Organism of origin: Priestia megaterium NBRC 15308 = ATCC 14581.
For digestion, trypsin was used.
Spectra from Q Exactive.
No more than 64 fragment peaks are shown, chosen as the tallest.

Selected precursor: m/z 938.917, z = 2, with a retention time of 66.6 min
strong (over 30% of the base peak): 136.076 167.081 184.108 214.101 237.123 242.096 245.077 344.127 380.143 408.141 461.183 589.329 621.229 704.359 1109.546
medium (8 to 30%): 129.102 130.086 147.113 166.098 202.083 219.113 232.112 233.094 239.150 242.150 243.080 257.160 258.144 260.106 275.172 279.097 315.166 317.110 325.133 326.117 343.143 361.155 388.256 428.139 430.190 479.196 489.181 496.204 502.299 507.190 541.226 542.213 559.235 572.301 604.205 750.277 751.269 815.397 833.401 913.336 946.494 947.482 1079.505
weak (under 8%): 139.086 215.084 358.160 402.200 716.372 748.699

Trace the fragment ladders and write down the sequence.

With m/z 938.917 and charge 2+, the precursor has a neutral mass of 1875.819 Da.

y ladder from the C-terminus, baseline water + proton = 19.018:
y1 147.113: +128.095 = K
y2 275.172: +128.059 = Q
y3 388.256: +113.084 = L/I
y4 502.299: +114.043 = N
y5 589.329: +87.030 = S
y6 704.359: +115.030 = D
y7 833.401: +129.042 = E
y8 946.494: +113.093 = L/I
y9 1109.546: +163.052 = Y
From the last y ion to the intact peptide (MH+): 767.28 = a gap, not read here

b series, N-terminal residue first, counted from a proton (1.007):
b2 260.106: +259.099 = a gap (could be C + R, or M + Q, in either order)
b3 361.155: +101.049 = T

Between the cleavages of b 361.155 and y 1109.546, by the precursor mass: 407.13 = a gap, not read here

Sequence with mass gaps: <gap 259.099>T<gap 407.13>YLEDSNLQK. L stands for leucine or isoleucine, which have the same mass.

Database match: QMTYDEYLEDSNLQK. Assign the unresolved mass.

259.099 = QM (calculated 259.099)
407.13 = YDE (calculated 407.133)
The peptide's calculated mass is 1875.820 Da.

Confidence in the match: 0.99
Labelled peaks:
  136.076 imm(Y)
  589.329 y5
  344.127 b3-NH3
  621.229 b5-H2O
  242.096 b2-H2O
  380.143 int. TYD
  245.077 int. DE
  408.141 int. YDE
  1109.546 y9
  704.359 y6
  258.144 y2-NH3
  833.401 y7
  946.494 y8
  343.143 b3-H2O
  260.106 b2
  243.080 b2-NH3
  202.083 int. SN
  275.172 y2
  257.160 y2-H2O
  279.097 int. YD
  502.299 y4
  129.102 y1-H2O
  913.336 b7-H2O
  242.150 int. LQ
  147.113 y1
  388.256 y3
  315.166 int. SNL
  317.110 int. DSN
  232.112 a2
  233.094 int. MT
  130.086 y1-NH3
  750.277 b6-H2O
  430.190 int. DSNL
  572.301 y5-NH3
  751.269 b6-NH3
  507.190 b4-NH3
  361.155 b3
  815.397 y7-H2O
  358.160 int. LED
  215.084 int. MT-H2O